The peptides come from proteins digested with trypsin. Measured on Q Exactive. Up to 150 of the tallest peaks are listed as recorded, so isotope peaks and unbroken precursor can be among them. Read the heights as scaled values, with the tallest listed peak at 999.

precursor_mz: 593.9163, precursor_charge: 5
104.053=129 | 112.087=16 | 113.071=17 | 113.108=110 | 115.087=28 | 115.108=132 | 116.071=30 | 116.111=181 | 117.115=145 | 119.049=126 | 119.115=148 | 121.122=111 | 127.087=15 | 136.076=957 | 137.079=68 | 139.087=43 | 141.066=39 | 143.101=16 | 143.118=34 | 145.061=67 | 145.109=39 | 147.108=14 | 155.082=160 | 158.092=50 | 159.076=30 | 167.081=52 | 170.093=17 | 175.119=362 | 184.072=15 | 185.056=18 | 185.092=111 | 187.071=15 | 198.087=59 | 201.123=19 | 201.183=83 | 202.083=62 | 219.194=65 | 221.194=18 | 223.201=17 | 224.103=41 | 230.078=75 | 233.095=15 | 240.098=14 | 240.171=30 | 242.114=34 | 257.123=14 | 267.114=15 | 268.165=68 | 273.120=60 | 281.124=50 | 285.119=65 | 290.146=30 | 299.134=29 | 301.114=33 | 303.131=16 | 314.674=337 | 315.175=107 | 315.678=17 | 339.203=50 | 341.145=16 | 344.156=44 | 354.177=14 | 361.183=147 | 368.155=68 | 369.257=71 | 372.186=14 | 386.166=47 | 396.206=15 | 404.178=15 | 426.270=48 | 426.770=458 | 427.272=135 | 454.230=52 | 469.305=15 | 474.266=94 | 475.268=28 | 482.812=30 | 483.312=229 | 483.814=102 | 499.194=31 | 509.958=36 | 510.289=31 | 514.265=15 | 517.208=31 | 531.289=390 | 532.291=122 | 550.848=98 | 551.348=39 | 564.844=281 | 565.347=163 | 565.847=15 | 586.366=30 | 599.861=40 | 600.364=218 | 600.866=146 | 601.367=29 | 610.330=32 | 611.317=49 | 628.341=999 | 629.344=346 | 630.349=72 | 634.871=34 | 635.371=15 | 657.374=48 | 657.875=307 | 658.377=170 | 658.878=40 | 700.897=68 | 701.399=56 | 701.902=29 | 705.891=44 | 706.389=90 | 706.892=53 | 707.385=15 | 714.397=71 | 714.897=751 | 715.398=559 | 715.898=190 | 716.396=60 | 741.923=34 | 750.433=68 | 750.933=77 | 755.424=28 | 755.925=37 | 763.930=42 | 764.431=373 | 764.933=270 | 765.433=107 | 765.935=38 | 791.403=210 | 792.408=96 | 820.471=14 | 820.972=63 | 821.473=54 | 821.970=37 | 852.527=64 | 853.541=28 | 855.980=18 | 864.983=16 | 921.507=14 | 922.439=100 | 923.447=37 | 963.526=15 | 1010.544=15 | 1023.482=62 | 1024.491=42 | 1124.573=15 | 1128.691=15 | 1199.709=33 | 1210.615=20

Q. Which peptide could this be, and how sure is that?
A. [iTRAQ8plex]-K[iTRAQ8plex]DLYAN[Deamidated]NVLSGGTTMYPGIADR
Match confidence: 0.85
Lower-ranked matches: [iTRAQ8plex]-K[iTRAQ8plex]DLYANN[Deamidated]VLSGGTTMYPGIADR, probability 0.10

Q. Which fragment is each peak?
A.
104.053,imm(M)
112.087,imm(R-NH3)
113.108,tag reporter
115.108,tag reporter
116.111,tag reporter
117.115,tag reporter
119.115,tag reporter
121.122,tag reporter
127.087,internal PG-CO
136.076,imm(Y)
137.079,imm(Y) M+1
141.066,internal GT-H2O
145.061,internal SG
155.082,internal PG
158.092,y1-NH3
159.076,internal GT
175.119,y1
184.072,internal SGG-H2O
187.071,internal AN[Deamidated]
201.123,internal LS
202.083,internal SGG
230.078,internal N[Deamidated]N
233.095,internal TM
268.165,internal PGI
273.120,y2-NH3
290.146,y2
301.114,internal AN[Deamidated]N
314.674,y6²⁺
315.175,y6²⁺ M+1
315.678,y6²⁺ M+2
339.203,internal PGIA
344.156,y3-NH3
361.183,y3
369.257,b1²⁺
396.206,y7²⁺
426.770,b2²⁺
427.272,b2²⁺ M+1
454.230,internal PGIAD
474.266,y4
475.268,y4 M+1
483.312,b3²⁺
483.814,b3²⁺ M+1
514.265,y5-NH3
531.289,y5
532.291,y5 M+1
564.844,b4²⁺
565.347,b4²⁺ M+1
565.847,b4²⁺ M+2
600.364,b5²⁺
600.866,b5²⁺ M+1
601.367,b5²⁺ M+2
610.330,y6-H2O
611.317,y6-NH3
628.341,y6
629.344,y6 M+1
630.349,y6 M+2
657.875,b6²⁺
658.377,b6²⁺ M+1
658.878,b6²⁺ M+2
705.891,b7-H2O²⁺
706.389,b7-NH3²⁺
706.892,b7-NH3²⁺ M+1
714.897,b7²⁺
715.398,b7²⁺ M+1
715.898,b7²⁺ M+2
716.396,b7²⁺ M+3
755.424,b8-H2O²⁺
755.925,b8-NH3²⁺
764.431,b8²⁺
764.933,b8²⁺ M+1
765.433,b8²⁺ M+2
765.935,b8²⁺ M+3
791.403,y7
792.408,y7 M+1
820.972,b9²⁺
821.473,b9²⁺ M+1
821.970,b9²⁺ M+2
852.527,b2
855.980,b10-NH3²⁺
921.507,b12²⁺
922.439,y8
923.447,y8 M+1
963.526,b13-NH3²⁺
1023.482,y9
1024.491,y9 M+1
1128.691,b4
1199.709,b5

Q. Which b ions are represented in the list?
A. b1, b2, b3, b4, b5, b6, b7, b8, b9 and b12.